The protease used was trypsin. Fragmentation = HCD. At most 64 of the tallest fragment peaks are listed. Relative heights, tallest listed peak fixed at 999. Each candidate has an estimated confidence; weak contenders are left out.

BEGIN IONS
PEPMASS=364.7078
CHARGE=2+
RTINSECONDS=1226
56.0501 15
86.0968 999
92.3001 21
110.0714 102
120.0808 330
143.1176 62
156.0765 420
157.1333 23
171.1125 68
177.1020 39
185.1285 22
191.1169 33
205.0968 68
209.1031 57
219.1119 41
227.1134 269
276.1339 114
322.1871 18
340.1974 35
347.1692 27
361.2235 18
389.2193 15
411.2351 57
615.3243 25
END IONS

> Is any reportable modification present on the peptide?
Nope.

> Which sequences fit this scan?
- LGFAIAH | very high, 99%

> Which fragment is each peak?
86.10 immonium L/I, 156.08 y1, 120.08 immonium F, 227.11 y2, 276.13 int GFA, 110.07 immonium H, 171.11 b2, 205.10 int GF, 143.12 a2, 209.10 y2-H2O, 411.24 y4, 219.11 int FA, 177.10 int GF-CO, 340.20 y3, 191.12 int FA-CO, 615.32 y6, 157.13 int AI-CO, 185.13 int AI, 322.19 y3-H2O, 361.22 a4, 389.22 b4

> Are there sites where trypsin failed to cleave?
No missed sites.